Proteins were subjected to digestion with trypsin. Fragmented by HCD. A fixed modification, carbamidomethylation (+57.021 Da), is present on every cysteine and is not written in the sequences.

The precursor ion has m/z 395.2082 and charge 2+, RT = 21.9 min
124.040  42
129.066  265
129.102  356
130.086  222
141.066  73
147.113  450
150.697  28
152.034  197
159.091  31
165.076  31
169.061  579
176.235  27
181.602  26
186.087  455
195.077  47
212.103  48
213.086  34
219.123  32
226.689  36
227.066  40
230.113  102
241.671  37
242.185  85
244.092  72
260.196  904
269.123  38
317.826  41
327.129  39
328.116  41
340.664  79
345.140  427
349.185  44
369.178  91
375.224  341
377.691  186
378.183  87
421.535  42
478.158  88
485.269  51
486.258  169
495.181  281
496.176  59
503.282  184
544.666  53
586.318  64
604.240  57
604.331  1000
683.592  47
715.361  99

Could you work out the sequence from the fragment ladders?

The neutral mass of the precursor (m/z 395.2082, 2+) is 788.402 Da.

Here is the y series, read from the C-terminus and starting from water plus a proton (19.018):
y1 147.113: +128.095 = K
y2 260.196: +113.083 = L/I
y3 375.224: +115.028 = D
y4 503.282: +128.058 = Q
y5 604.331: +101.049 = T
From the final y ion to the whole peptide (MH+): 185.08 = a gap, perhaps A + N, or G + Q

Reading, N- to C-terminus: [gap 185.08]TQDLK (unresolved stretches are given as masses). Each L may be isoleucine.

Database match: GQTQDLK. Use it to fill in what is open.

185.08: GQ, 185.080 by calculation
Total: 788.403 Da calculated, 788.402 Da from the precursor.

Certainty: 0.99
Matched peaks: 129.102 y1-H2O | 130.086 y1-NH3 | 147.113 y1 | 169.061 b2-NH3 | 186.087 b2 | 212.103 internal QT-H2O | 230.113 internal QT | 242.185 y2-H2O | 244.092 internal QD | 260.196 y2 | 269.123 b3-H2O | 327.129 internal TQD-H2O | 345.140 internal TQD | 375.224 y3 | 485.269 y4-H2O | 486.258 y4-NH3 | 503.282 y4 | 586.318 y5-H2O | 604.331 y5 | 715.361 y6-NH3